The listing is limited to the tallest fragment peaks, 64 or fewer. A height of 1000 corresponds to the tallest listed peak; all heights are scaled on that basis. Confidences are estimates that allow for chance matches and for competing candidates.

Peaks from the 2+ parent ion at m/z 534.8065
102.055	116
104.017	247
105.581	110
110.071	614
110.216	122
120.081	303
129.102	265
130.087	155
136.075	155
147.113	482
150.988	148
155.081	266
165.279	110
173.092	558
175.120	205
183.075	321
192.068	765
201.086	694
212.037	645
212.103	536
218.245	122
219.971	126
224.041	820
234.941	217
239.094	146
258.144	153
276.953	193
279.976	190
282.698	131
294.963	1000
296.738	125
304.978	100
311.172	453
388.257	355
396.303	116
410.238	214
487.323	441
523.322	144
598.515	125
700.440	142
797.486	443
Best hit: EAAPNVVLQK, 99%
Mods: none
Monoisotopic mass: 1067.5975 Da
Matched intensity: 39%
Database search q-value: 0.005
Source protein: Large ribosomal subunit protein uL3 (rplC, P42920)
Measured neutral mass: 1067.598 Da
Order not shown by the fragments: E1-A2, N5-V6, L8-Q9
Fragment assignments:
147.11  y1
388.26  y3
487.32  y4
700.44  y6
797.49  y7
201.09  b2
129.10  y1-H2O
130.09  y1-NH3
258.14  y2-NH3
183.08  b2-H2O
102.06  a1
173.09  a2
311.17  int PNV
410.24  int PNVV
523.32  int PNVVL

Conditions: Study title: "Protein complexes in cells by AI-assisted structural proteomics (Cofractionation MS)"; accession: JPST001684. Source species: Bacillus subtilis subsp. subtilis str. 168. Experimental condition: strain: 168. Cleaved with trypsin. Spectra from Q Exactive.